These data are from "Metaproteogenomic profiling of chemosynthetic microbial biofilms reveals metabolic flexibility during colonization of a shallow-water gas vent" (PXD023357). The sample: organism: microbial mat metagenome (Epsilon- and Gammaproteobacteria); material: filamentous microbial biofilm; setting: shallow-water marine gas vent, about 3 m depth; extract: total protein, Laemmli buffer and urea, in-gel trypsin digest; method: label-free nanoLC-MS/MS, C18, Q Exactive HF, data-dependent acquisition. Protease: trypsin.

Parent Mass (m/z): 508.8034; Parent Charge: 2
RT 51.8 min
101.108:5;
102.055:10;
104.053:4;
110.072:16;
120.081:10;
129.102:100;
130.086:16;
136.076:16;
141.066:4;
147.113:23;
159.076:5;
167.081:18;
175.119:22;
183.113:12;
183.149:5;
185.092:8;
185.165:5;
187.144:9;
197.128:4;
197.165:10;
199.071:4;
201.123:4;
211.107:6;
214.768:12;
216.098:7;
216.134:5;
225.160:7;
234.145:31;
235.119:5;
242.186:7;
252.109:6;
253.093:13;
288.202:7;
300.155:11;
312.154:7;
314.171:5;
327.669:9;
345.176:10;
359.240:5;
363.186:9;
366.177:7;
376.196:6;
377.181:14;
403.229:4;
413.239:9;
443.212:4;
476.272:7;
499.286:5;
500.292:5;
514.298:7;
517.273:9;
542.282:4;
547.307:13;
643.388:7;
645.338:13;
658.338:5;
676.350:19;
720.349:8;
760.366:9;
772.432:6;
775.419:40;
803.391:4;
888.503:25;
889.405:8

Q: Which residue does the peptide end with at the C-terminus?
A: That is lysine (K).

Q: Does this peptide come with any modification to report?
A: No modifications to list.

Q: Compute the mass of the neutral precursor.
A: 1015.592 Da = 2 × (m/z − 1.00728).

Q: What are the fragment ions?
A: 147.11 y1 +K | 234.15 y2 +S | 363.19 y3 +E | 476.27 y4 +L | 547.31 y5 +A | 676.35 y6 +E | 775.42 y7 +V | 888.50 y8 +L | 242.19 b2 +KL | 129.10 y1-H2O | 130.09 y1-NH3 | 216.13 y2-H2O | 345.18 y3-H2O | 658.34 y6-H2O | 225.16 b2-NH3 | 101.11 a1 | 500.29 precursor-NH3^2 | 300.16 internal-VEA | 314.17 internal-EAL | 413.24 internal-LVEA | 443.21 internal-EALE | 102.06 E immonium

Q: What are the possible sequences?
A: KLVEALESK
Posterior probability: 99%